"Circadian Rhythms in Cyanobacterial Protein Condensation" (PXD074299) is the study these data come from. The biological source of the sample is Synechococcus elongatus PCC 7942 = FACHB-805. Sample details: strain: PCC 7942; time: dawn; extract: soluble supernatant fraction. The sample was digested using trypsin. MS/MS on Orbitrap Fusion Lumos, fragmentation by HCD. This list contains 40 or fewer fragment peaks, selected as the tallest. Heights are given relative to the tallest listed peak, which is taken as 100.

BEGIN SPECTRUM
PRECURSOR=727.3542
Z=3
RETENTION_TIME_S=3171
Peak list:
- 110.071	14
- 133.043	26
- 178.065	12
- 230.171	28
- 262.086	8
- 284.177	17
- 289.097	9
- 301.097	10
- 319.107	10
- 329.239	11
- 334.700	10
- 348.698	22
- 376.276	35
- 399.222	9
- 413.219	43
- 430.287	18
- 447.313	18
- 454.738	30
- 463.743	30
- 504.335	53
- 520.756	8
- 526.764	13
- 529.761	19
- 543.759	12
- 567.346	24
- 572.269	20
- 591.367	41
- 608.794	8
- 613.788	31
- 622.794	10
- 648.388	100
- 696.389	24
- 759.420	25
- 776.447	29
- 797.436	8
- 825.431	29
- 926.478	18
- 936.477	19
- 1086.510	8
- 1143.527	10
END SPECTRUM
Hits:
1. (+229.16)-VTHEETC(+57.02)GTC(+57.02)QGSGAK(+229.16) (prob. 99%)
Calculated mass: 2179.0403 Da
Precursor mass error: +0.2 ppm
Intensity explained: 91%
Backbone bonds with an ion: 15 of 15
Measured neutral mass: 2179.041 Da
Order not fixed by the main ion series: none
Fragment matches:
376.276	y1+
447.313	y2+
504.335	y3+
591.367	y4+
648.388	y5+
776.447	y6+
936.477	y7+
329.239	b1+
430.287	b2+
567.346	b3+
284.177	b3++
696.389	b4+
348.698	b4++
825.431	b5+
413.219	b5++
926.478	b6+
463.743	b6++
1086.510	b7+
543.759	b7++
1143.527	b8+
572.269	b8++
622.794	b9++
759.420	y6-NH3+
454.738	b6-H2O++
613.788	b9-H2O++
797.436	a5+
262.086	TC(+57.02) internal
289.097	C(+57.02)Q internal
301.097	TC(+57.02)G-H2O internal
319.107	TC(+57.02)G internal
110.071	immonium H
133.043	immonium C(cam)
230.171	whole tag